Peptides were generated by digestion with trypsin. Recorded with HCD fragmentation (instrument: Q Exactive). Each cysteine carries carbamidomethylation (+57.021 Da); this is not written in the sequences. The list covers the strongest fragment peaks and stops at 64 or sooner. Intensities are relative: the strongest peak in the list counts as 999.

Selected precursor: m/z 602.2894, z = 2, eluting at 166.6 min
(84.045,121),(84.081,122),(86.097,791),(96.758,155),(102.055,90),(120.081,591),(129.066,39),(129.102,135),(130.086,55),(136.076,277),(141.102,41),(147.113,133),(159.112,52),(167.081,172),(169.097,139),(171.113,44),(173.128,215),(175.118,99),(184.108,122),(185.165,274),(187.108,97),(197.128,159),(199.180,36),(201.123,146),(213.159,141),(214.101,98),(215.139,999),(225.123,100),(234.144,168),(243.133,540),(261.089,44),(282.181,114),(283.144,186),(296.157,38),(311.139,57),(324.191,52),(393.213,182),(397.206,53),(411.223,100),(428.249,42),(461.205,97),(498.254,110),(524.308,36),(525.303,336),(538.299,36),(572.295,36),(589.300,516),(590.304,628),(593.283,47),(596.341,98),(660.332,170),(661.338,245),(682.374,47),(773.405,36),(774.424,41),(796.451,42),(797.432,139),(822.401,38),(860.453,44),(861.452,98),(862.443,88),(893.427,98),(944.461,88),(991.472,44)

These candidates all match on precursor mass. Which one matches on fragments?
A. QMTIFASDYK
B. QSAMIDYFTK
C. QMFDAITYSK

C: QMFDAITYSK. Matched b and y ion counts: 2 for A, 1 for B and 6 for C.

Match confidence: confident, 99%
Fragment ions: [(86.097, "L/I immonium"), (120.081, "F immonium"), (136.076, "Y immonium"), (234.144, "y_2"), (129.102, "y_1-18"), (147.113, "y_1"), (84.081, "K-17 immonium"), (84.045, "Q-17 immonium"), (498.254, "y_4"), (944.461, "y_8"), (130.086, "y_1-17"), (397.206, "y_3"), (682.374, "y_6"), (593.283, "precursor-18^2")]